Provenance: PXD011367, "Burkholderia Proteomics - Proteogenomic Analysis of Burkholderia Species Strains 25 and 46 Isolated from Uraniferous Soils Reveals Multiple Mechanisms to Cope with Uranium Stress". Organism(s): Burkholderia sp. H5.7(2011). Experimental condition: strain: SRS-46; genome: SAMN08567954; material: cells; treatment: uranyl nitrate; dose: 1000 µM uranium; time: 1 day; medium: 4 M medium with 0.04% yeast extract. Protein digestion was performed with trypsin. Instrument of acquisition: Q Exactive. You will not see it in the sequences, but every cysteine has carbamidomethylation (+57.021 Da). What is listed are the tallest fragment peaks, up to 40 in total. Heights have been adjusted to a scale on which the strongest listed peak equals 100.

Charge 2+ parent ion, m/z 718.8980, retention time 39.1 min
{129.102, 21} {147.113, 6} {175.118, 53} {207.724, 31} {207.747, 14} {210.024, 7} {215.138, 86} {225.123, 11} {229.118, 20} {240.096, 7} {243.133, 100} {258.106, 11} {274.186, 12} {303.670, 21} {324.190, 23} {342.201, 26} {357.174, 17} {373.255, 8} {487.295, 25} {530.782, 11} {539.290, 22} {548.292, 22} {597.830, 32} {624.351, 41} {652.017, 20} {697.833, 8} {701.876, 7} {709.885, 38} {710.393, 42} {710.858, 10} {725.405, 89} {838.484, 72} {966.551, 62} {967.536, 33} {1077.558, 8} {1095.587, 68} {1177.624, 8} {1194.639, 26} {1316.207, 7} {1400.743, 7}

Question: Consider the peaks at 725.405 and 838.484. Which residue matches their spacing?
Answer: A residue mass of 113.084, that of leucine or isoleucine (L/I), matches the observed gap of 113.079.

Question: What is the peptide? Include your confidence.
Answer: ELVEQLTHNVVR
Confidence: confident

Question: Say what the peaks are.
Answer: 243.133 (b2); 725.405 (y6); 215.138 (a2); 838.484 (y7); 1095.587 (y9); 966.551 (y8); 175.118 (y1); 710.393 (prec-H2O^2 13C); 624.351 (y5); 709.885 (prec-H2O^2); 597.830 (y10^2); 1194.639 (y10); 342.201 (b3); 487.295 (y4); 324.190 (b3-H2O); 539.290 (y9-H2O^2); 548.292 (y9^2); 229.118 (int. VE); 357.174 (int. VEQ); 274.186 (y2); 225.123 (b2-H2O); 258.106 (int. EQ); 1177.624 (y10-NH3); 373.255 (y3); 240.096 (int. EQ-H2O)

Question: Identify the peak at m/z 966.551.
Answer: m/z 966.551 = y8; the last 8 residues (QLTHNVVR), charge 1+.